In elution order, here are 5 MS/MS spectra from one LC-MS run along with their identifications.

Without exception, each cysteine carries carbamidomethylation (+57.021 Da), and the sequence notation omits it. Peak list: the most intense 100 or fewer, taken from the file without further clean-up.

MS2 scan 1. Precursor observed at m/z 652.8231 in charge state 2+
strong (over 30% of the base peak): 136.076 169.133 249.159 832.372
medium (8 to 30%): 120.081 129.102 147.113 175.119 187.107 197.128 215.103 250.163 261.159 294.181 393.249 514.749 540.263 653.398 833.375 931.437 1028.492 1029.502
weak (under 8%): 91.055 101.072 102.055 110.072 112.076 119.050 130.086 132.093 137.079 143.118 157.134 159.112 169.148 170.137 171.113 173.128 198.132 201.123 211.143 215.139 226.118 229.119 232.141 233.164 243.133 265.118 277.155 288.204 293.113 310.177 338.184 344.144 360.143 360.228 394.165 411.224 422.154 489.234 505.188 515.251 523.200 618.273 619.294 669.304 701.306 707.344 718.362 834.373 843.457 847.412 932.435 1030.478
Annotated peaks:
- 147.113: y1
- 310.177: y2
- 411.224: y3
- 540.263: y4
- 669.304: y5
- 832.372: y6
- 931.437: y7
- 1028.492: y8
- 514.749: y8^2
- 277.155: b2
- 129.102: y1-18
- 130.086: y1-17
- 249.159: a2
- 169.133: int. PV-28
- 197.128: int. PV
- 211.143: int. LP
- 265.118: int. TY
- 293.113: int. YE
- 422.154: int. YEE
- 489.234: int. PVYE
- 523.200: int. YEET
- 618.273: int. PVYEE
- 102.055: imm E
- 136.076: imm Y
- 137.079: imm Y+i
- 170.137: int. PV-28+i
- 198.132: int. PV+i
- 250.163: a2+i
- 515.251: y8^2+i
- 833.375: y6+i
- 834.373: y6+2i
- 932.435: y7+i
- 1029.502: y8+i
First choice: YLPVYEETYK (high)
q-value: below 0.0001

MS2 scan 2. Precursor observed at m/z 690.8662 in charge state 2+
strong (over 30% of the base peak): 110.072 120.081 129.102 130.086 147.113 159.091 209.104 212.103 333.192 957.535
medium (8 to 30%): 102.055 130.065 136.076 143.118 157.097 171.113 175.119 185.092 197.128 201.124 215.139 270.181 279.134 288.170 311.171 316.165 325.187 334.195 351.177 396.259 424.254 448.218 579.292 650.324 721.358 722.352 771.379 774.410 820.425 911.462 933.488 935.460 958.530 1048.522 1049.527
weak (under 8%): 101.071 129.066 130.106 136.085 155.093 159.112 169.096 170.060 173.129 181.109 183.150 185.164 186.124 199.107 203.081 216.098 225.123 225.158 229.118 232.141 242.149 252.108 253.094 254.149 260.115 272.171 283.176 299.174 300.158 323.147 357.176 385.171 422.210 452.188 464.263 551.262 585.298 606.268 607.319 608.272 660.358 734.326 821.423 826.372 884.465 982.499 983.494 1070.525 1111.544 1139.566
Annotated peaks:
- 147.113: y1
- 333.192: y2
- 448.218: y3
- 660.358: y5
- 774.410: y6
- 911.462: y7
- 982.499: y8
- 1111.544: y9
- 171.113: b2
- 270.181: b3
- 607.319: b6
- 721.358: b7
- 820.425: b8
- 1048.522: b10
- 129.102: y1-18
- 130.086: y1-17
- 316.165: y2-17
- 143.118: a2
- 157.097: int. GV
- 181.109: int. AH-28
- 201.124: int. VE-28
- 209.104: int. AH
- 229.118: int. VE
- 252.108: int. HN
- 323.147: int. AHN
- 351.177: int. HNV
- 357.176: int. GVEA
- 422.210: int. AHNV
- 452.188: int. EAHN
- 102.055: imm E
- 110.072: imm H
- 159.091: imm W
- 130.106: y1-18+i
- 334.195: y2+i
- 821.423: b8+i
- 983.494: y8+i
- 1049.527: b10+i
First choice: LGVEAHNVIDWK (high)
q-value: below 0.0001

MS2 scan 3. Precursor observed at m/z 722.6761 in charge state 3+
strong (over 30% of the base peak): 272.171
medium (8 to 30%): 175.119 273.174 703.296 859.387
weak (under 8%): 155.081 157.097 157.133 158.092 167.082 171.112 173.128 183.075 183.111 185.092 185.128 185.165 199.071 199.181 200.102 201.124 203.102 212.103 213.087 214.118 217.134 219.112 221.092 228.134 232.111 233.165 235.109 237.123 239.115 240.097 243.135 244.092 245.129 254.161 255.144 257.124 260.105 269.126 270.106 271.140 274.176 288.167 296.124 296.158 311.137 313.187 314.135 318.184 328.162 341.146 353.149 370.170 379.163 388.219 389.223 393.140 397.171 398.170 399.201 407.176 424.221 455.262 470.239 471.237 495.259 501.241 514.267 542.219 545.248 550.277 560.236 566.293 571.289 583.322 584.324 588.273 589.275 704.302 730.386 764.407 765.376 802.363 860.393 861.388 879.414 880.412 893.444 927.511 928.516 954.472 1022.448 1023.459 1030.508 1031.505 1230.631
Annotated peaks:
- 175.119: y1
- 272.171: y2
- 501.241: y5
- 588.273: y6
- 703.296: y7
- 802.363: y8
- 859.387: y9
- 1022.448: y10
- 271.140: b3
- 399.201: b4
- 470.239: b5
- 583.322: b6
- 730.386: b7
- 158.092: y1-17
- 254.161: y2-18
- 255.144: y2-17
- 370.170: y3-17
- 566.293: b6-17
- 157.097: int. GV
- 157.133: int. AL-28
- 185.092: int. PD-28
- 185.128: int. AL
- 200.102: int. AQ
- 203.102: int. TT
- 213.087: int. PD
- 217.134: int. FP-28
- 221.092: int. YG
- 245.129: int. FP
- 257.124: int. QQ
- 270.106: int. GDP
- 296.124: int. PDT-18
- 313.187: int. QAL
- 314.135: int. PDT
- 328.162: int. AQQ
- 273.174: y2+i
- 274.176: y2+2i
- 584.324: b6+i
- 589.275: y6+i
- 704.302: y7+i
- 860.393: y9+i
- 861.388: y9+2i
- 1023.459: y10+i
First choice: AAQQALFPDTTYGVDSGGDPR (high)
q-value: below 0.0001 | Protein match: Peptidase M16C associated domain-containing protein (LOC100778773, A0A0R4J2L6) | Location: 275-295

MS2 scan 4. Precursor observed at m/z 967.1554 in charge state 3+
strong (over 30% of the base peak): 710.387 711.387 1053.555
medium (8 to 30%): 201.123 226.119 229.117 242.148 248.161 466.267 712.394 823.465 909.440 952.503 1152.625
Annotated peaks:
- 248.161: y2
- 466.267: y4
- 710.387: y6
- 823.465: y7
- 952.503: y8
- 1053.555: y9
- 1152.625: y10
- 201.123: int. VT
- 229.117: int. VE
- 711.387: y6+i
- 712.394: y6+2i
First choice: GLKGEAGVVECAFVDSQVTELPFFATK (fairly high)
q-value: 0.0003

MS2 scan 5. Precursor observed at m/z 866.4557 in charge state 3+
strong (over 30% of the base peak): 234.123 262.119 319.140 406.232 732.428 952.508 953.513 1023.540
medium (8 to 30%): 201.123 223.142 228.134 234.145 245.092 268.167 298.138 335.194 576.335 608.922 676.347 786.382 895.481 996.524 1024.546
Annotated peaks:
- 234.145: y2
- 335.194: y3
- 406.232: y4
- 576.335: y6
- 732.428: y8
- 895.481: y9
- 952.508: y10
- 1023.540: y11
- 262.119: b2
- 319.140: b3
- 676.347: b6
- 245.092: b2-17
- 234.123: a2
- 228.134: int. GVA
- 268.167: int. PIG
- 953.513: y10+i
- 1024.546: y11+i
First choice: NFGFPIGPFQLQDLAGYGVAVATSK (fairly high)
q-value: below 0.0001

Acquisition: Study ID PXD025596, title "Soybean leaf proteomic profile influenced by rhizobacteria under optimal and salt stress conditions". Source organism: Glycine max. Experimental condition: material: leaf; setting: growth chamber, vermiculite; time: 28 days after planting. The digestion used trypsin. Note that the instrument was Q Exactive HF.